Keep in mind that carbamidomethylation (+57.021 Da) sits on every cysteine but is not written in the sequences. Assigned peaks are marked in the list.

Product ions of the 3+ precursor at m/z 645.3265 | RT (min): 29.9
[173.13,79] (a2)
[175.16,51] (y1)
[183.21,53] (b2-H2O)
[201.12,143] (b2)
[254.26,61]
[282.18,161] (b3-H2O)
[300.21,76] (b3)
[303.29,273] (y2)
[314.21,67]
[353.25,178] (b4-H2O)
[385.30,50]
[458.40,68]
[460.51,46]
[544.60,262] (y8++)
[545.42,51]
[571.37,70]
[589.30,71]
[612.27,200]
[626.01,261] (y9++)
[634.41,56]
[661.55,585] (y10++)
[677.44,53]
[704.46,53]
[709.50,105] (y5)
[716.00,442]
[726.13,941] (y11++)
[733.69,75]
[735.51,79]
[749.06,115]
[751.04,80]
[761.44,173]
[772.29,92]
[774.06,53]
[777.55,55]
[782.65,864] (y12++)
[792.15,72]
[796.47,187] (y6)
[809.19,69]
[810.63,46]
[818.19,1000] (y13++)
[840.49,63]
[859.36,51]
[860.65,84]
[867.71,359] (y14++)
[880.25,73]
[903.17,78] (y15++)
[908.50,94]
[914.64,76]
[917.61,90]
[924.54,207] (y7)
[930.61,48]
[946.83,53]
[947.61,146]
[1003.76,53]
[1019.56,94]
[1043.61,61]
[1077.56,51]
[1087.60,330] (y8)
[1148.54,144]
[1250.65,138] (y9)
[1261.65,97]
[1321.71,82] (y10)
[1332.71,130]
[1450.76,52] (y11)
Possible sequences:
#1 EAVALQ[Deamidated]AYYQSYKDKR (prob. 98%)
Chemical formula: C87H132N22O28
Theoretical neutral mass: 1932.9581 Da
Intensity explained: 64%
Backbone bonds with an ion: 13 of 15
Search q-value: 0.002
Measured neutral mass: 1932.958 Da

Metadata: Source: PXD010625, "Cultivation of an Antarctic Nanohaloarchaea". Sample details: run type: fraction series; organism: Candidatus Nanohaloarchaeum antarcticus with Halorubrum lacusprofundi (enrichment co-culture); material: cells (whole cell protein extract); extract: SDS-PAGE gel slice, in-gel trypsin digest; fraction: gel slice 95-175 kDa. The protease here was trypsin. These spectra were measured on Orbitrap Fusion Lumos. Fragment masses are of low resolution, good to about 0.5 m/z.